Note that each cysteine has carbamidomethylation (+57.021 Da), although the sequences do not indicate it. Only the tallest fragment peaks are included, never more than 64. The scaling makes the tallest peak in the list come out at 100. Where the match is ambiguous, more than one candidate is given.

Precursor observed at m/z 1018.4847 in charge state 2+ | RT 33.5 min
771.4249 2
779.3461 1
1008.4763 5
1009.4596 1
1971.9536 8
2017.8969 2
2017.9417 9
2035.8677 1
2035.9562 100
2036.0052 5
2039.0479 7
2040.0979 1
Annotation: 779.3461 y6, 771.4249 b7, 1009.4596 parent-NH3++
Suggested sequence: EAELSKLNEEINQM[Oxidation]QDK via the M+1 peak, very low, 20%; or EAELSKLN[Deamidated]EEINQM[Oxidation]QDK, very low, 20%; or EAELSKLNEEINQ[Deamidated]M[Oxidation]QDK, very low, 5%; or EAELSKLNEEINQM[Oxidation]Q[Deamidated]DK, very low, 5%
Observed mass: 2034.955 Da (M+1 peak)

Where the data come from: Sample: Chryseobacterium nematophagum. Digestion enzyme: trypsin. Spectra from timsTOF HT.